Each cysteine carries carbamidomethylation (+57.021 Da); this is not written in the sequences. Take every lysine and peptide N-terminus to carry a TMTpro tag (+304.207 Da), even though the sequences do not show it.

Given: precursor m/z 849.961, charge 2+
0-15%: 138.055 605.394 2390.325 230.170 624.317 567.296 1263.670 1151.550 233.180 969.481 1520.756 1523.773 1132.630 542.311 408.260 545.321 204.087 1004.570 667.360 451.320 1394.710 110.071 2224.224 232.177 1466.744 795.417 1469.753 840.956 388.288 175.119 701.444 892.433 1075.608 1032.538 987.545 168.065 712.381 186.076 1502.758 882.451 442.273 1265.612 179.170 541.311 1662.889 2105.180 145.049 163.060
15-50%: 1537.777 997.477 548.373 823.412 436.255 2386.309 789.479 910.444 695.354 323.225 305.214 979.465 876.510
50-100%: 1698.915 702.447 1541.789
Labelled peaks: 451.320 y1+, 548.373 y2+, 605.394 y3+, 702.447 y4+, 789.479 y5+, 876.510 y6+, 1004.570 y7+, 1075.608 y8+, 1132.630 y9+, 1263.670 y10+, 436.255 b1+, 567.296 b2+, 624.317 b3+, 695.354 b4+, 823.412 b5+, 910.444 b6+, 997.477 b7+, 1151.550 b9+, 987.545 y7-NH3+, 892.433 b6-H2O+, 979.465 b7-H2O+, 408.260 a1+, 667.360 a4+, 795.417 a5+, 882.451 a6+, 969.481 a7+, 840.956 parent-H2O++, 1698.915 parent+, 305.214 cleaved tag
Suggested sequence: MMGAQSSPGPK (0.99)
Elemental formula: C60[13C]14H125N15[15N]4O21S2
Theoretical neutral mass: 1697.9090 Da
Matched intensity: 62%
Bond coverage: 10 of 10
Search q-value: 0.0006
Protein's organism: Rattus norvegicus
Cleavage: one end was not made by the enzyme

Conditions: Taxon: Rattus norvegicus. Experimental condition: material: hippocampus; time: aged (70 weeks old at start); tmt mix: ethanol gavage and water gavage rats; fraction: 11. Proteolysis was carried out with trypsin. Data acquired on Q Exactive HF.